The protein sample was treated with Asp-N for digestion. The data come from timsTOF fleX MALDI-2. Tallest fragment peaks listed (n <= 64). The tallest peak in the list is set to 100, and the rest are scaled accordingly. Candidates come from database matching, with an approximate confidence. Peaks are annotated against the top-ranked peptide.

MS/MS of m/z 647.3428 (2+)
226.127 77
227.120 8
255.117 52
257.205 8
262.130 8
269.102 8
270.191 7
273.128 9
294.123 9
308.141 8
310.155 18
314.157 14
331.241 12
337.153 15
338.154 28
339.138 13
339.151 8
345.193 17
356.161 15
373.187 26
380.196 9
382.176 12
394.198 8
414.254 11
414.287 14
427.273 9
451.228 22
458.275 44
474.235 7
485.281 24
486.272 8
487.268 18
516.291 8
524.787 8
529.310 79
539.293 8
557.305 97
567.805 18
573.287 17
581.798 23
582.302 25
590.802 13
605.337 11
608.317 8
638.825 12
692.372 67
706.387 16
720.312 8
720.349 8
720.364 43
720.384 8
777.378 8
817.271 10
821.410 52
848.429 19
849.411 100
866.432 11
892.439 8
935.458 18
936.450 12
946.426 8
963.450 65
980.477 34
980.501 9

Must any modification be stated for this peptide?
No.

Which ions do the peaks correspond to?
331.241	y3
345.193	a3
356.161	b3-NH3
373.187	b3
458.275	a4
486.272	b4
529.310	a5
539.293	b5-H2O
557.305	b5
573.287	b10-NH3 2+
581.798	b10 2+
582.302	b10 2+ 13C
638.825	parent-NH3 2+
692.372	a6
720.349	y6-NH3
720.364	b6
849.411	b7
935.458	a8
946.426	b8-NH3
963.450	b8

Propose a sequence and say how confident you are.
DRTIAYENKAL
How sure: secure, 99%
Other possibilities: n/a

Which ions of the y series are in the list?
y3.